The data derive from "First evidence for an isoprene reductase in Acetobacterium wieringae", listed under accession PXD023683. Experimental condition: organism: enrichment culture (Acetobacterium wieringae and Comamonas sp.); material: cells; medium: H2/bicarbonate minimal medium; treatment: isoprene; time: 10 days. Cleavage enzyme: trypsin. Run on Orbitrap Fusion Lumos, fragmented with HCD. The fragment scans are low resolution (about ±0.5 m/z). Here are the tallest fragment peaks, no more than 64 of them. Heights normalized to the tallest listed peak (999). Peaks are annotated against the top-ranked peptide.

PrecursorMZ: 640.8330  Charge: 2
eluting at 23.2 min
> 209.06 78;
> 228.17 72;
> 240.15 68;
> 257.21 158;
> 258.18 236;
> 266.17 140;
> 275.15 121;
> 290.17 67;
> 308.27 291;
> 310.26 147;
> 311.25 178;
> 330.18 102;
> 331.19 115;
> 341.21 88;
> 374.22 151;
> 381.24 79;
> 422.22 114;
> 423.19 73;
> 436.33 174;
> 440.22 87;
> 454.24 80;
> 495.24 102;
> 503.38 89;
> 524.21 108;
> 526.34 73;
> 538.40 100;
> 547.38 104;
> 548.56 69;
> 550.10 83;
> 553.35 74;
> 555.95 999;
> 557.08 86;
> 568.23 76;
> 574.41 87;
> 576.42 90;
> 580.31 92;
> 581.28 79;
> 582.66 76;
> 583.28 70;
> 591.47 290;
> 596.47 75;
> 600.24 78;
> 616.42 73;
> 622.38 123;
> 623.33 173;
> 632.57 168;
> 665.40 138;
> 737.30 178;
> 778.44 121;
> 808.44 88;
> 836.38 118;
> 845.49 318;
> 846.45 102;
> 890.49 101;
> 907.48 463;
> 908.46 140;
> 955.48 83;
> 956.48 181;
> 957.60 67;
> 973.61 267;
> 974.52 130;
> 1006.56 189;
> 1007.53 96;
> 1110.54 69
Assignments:
y2-H2O+ 257.21
y2-NH3+ 258.18
y2+ 275.15
b3-H2O+ 290.17
b3+ 308.27
y3+ 374.22
b4+ 436.33
b8++ 454.24
y4+ 503.38
y9++ 555.95
y10++ 591.47
y5+ 616.42
b6+ 665.40
b7+ 778.44
y7+ 845.49
y7+ iso1 846.45
b8-NH3+ 890.49
b8+ 907.48
b8+ iso1 908.46
y8-NH3+ 956.48
y8-NH3+ iso1 957.60
y8+ 973.61
y8+ iso1 974.52
b9+ 1006.56
b9+ iso1 1007.53
y9+ 1110.54
Leading candidate: VAHQNDLEVQK
Match confidence: confident
Modified residues: none | Chemical formula: C54H89N17O19 | Theoretical neutral mass: 1279.6521 Da | Matched intensity: 57% | Neutral mass: 1279.651 Da | Stretches of unproven order: N5-D6, Q10-K11